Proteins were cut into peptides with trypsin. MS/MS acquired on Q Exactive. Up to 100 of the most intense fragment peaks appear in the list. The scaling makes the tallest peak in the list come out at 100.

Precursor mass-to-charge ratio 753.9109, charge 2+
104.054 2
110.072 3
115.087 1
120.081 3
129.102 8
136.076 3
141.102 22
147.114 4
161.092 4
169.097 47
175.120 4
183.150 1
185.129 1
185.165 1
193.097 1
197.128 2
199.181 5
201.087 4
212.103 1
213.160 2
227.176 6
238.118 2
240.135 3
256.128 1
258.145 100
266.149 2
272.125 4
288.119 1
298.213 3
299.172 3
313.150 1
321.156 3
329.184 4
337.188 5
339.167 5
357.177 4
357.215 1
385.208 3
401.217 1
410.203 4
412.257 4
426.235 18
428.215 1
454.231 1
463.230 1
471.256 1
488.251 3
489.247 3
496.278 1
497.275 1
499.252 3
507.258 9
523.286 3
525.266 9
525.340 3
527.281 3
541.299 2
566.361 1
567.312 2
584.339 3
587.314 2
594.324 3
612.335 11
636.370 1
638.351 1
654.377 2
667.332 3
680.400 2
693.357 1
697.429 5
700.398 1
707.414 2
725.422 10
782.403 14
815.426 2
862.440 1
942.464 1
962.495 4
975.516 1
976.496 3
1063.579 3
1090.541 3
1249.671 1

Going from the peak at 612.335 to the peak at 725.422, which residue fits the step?
The difference is 113.087, which corresponds to leucine or isoleucine (L/I), residue mass 113.084.

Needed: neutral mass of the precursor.
Result 1505.807 Da; calc: (m/z − 1.00728) × 2.

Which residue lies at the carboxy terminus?
A, alanine.

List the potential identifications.
- LLAEAGGLPGTTPAPAA: 0.99

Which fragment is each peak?
258.145 y3 | 169.097 int(PA) | 141.102 int(PA-CO) | 426.235 y5 | 782.403 y9 | 612.335 b7 | 725.422 b8 | 525.266 int(PGTTPA) | 227.176 b2 | 199.181 a2 | 337.188 int(PAPA) | 697.429 a8 | 272.125 int(AEA) | 201.087 int(AE) | 357.177 int(PGTT) | 329.184 y4 | 161.092 y2 | 584.339 a7 | 299.172 int(AGGL) | 527.281 y6 | 594.324 b7-H2O | 385.208 int(LAEA) | 240.135 y3-H2O | 298.213 b3 | 1063.579 b12-H2O | 238.118 int(PGT-H2O) | 707.414 b8-H2O | 266.149 int(PAP) | 256.128 int(PGT) | 185.129 int(LA) | 454.231 int(PGTTP) | 1249.671 b14

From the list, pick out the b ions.
b2, b3, b7, b8 and b14.

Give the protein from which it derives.
1-acyl-sn-glycerol-3-phosphate acyltransferase (Pden_2015, A1B3L3), residues 244 to 260.